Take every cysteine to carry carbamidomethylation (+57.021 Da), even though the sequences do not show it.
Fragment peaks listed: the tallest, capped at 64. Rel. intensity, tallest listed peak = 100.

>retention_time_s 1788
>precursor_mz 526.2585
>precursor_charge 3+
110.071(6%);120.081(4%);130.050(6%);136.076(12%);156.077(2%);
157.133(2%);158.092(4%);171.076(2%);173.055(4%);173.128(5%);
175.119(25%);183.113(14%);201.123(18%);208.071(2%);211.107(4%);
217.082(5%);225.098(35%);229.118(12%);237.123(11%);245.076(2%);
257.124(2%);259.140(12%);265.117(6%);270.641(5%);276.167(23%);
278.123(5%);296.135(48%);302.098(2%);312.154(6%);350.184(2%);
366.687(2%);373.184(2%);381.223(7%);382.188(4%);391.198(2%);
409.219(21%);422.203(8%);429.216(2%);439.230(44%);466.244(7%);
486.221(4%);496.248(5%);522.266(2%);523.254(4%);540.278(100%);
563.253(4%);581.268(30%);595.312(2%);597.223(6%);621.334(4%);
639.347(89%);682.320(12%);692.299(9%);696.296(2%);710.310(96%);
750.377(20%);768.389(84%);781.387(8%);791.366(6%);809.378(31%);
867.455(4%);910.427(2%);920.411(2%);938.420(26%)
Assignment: SHAIGDEVEVTYTR
Estimated confidence: 99%
Molecular formula: C67H105N19O25
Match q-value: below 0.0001
Taxon: Frankia alni
Assignments: {"immonium H": 110.07, "immonium Y": 136.08, "y1-NH3": 158.09, "internal-GD": 173.06, "internal-VT-CO": 173.13, "y1": 175.12, "internal-VT-H2O": 183.11, "internal-VT": 201.12, "internal-EV-H2O": 211.11, "internal-DE-CO": 217.08, "b2": 225.10, "internal-EV": 229.12, "internal-TY-CO": 237.12, "internal-DE": 245.08, "y2-NH3": 259.14, "internal-TY": 265.12, "y4++": 270.64, "y2": 276.17, "b3-H2O": 278.12, "b3": 296.14, "internal-GDE": 302.10, "a4": 381.22, "b4": 409.22, "y3-NH3": 422.20, "y3": 439.23, "b5": 466.24, "y4-H2O": 522.27, "y4-NH3": 523.25, "y4": 540.28, "b6-H2O": 563.25, "b6": 581.27, "y5-H2O": 621.33, "y5": 639.35, "a7": 682.32, "b7-H2O": 692.30, "b7": 710.31, "y6-H2O": 750.38, "y6": 768.39, "a8": 781.39, "b8-H2O": 791.37, "b8": 809.38, "y7": 867.46, "a9": 910.43, "b9-H2O": 920.41, "b9": 938.42}

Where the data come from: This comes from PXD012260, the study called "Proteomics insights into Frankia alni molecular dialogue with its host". Organism(s): Frankia alni ACN14a. Recorded for this sample: strain: ACN14a. Cleavage enzyme: trypsin. The mass spectrometer used for acquisition was Q Exactive.